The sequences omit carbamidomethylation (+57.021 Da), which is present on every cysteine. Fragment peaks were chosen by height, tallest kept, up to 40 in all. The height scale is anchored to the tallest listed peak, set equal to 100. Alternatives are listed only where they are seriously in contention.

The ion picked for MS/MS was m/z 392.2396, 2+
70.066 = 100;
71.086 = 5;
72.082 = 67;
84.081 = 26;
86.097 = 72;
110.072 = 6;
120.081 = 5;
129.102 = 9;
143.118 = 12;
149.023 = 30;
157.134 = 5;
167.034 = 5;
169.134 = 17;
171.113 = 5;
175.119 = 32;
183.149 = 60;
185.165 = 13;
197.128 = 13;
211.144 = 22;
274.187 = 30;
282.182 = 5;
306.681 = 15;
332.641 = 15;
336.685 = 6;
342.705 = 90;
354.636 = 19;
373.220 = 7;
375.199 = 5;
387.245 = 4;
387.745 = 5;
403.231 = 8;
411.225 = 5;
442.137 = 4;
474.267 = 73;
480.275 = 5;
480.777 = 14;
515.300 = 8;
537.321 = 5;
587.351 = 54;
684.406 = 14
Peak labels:
175.119: y1
274.187: y2
403.231: y3
474.267: y4
587.351: y5
684.406: y6
342.705: y6²⁺
197.128: b2
169.134: a2
183.149: int. PL-CO
211.144: int. PL
282.182: int. PLA
411.225: int. PLAE
70.066: immonium P
72.082: immonium V
86.097: immonium L/I
Sequences that fit:
1. VPLAEVR (very high)
PTMs: none; Theoretical neutral mass: 782.4650 Da; Error: -0.5 ppm; Intensity explained: 74%; Backbone bonds with an ion: 6 of 6; Order not shown by the fragments: none

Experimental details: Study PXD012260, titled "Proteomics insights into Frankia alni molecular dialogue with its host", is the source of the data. The sample derives from Frankia alni ACN14a. The proteins underwent trypsin digestion. The instrument was Q Exactive.